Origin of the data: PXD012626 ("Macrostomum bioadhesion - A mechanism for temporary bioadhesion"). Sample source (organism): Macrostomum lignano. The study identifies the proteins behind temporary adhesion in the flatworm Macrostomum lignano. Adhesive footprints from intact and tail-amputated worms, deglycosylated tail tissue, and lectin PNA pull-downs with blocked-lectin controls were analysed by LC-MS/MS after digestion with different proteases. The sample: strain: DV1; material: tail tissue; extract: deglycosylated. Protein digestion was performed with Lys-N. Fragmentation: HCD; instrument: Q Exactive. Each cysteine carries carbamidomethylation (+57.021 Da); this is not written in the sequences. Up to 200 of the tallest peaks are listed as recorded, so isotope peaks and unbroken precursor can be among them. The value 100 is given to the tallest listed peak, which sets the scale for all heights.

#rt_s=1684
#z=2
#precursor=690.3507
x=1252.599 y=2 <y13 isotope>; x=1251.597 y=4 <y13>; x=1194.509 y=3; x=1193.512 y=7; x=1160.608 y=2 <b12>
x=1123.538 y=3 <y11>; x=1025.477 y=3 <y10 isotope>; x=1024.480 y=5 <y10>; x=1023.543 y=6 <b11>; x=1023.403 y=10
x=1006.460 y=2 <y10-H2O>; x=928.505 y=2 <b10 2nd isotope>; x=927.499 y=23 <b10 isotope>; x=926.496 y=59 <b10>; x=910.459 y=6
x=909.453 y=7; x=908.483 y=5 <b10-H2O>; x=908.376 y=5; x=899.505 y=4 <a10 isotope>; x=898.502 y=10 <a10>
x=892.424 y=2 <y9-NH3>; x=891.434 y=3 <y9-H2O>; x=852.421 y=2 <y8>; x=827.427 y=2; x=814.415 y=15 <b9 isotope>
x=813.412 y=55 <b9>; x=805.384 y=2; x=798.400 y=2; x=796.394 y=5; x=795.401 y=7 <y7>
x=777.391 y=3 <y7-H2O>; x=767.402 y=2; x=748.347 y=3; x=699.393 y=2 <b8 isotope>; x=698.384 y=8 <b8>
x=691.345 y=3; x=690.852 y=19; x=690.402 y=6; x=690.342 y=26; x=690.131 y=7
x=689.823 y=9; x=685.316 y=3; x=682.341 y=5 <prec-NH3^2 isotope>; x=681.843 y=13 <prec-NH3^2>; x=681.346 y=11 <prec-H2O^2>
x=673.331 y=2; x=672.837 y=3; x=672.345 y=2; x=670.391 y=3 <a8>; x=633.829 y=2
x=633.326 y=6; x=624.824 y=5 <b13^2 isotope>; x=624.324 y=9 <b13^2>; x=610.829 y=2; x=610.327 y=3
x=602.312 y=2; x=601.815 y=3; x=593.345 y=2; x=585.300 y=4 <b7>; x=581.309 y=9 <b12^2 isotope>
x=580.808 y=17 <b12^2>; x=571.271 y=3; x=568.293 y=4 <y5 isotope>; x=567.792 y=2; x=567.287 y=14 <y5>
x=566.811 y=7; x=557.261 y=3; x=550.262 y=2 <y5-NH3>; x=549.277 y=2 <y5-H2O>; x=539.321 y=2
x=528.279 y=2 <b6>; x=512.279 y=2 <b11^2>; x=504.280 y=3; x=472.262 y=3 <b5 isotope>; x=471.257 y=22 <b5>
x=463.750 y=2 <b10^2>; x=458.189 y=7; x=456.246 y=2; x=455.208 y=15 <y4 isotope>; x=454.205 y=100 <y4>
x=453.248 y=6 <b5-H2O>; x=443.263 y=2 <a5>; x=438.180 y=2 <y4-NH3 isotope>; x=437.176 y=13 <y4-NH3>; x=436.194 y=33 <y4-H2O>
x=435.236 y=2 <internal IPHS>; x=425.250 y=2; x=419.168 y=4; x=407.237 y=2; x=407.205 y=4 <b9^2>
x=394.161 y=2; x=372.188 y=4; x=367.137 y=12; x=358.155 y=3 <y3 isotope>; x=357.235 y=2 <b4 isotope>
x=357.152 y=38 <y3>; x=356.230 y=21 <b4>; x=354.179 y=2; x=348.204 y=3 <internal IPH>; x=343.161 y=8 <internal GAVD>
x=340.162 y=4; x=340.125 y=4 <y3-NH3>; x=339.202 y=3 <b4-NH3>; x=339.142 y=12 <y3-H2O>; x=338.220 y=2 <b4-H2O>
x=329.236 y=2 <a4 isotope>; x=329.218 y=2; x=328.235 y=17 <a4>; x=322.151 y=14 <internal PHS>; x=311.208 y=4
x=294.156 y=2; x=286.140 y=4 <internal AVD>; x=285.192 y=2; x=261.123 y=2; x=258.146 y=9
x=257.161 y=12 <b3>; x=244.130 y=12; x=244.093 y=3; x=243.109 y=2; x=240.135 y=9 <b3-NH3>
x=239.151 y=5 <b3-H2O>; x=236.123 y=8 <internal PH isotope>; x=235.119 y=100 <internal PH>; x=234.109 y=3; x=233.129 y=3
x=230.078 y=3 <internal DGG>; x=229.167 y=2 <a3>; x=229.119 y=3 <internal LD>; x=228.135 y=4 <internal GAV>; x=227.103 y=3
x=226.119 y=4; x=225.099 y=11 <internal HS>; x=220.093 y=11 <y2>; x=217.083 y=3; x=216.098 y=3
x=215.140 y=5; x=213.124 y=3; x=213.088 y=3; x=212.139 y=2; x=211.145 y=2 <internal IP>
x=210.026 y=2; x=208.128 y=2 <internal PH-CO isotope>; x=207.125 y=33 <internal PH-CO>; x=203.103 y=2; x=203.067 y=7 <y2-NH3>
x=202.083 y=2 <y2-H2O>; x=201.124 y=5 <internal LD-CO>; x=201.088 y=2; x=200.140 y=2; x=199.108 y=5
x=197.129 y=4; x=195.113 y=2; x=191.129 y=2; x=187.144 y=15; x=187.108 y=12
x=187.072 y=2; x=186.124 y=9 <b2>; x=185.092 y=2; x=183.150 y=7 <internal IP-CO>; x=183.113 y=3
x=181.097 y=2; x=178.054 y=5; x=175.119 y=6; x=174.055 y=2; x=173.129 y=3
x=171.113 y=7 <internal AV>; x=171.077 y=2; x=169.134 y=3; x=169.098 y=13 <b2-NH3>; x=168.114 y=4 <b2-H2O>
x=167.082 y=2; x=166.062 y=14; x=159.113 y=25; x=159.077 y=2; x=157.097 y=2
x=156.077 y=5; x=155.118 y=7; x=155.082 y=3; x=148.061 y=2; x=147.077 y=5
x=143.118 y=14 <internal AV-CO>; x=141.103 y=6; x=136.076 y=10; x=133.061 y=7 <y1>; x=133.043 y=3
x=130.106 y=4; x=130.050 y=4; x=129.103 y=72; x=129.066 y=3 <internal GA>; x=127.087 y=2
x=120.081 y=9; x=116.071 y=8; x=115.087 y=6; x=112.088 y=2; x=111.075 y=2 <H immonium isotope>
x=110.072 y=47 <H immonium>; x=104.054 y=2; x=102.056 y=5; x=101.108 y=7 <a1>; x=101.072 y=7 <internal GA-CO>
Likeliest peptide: KGAVDGGLDIPHSN
Conf.: 99%
Modifications: none
Molecular formula: C58H94N18O21
Calculated mass: 1378.6841 Da
Mass error: +2.0 ppm
Matched intensity: 64%
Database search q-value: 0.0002
Observed mass: 1378.687 Da
Order not fixed by the main ion series: none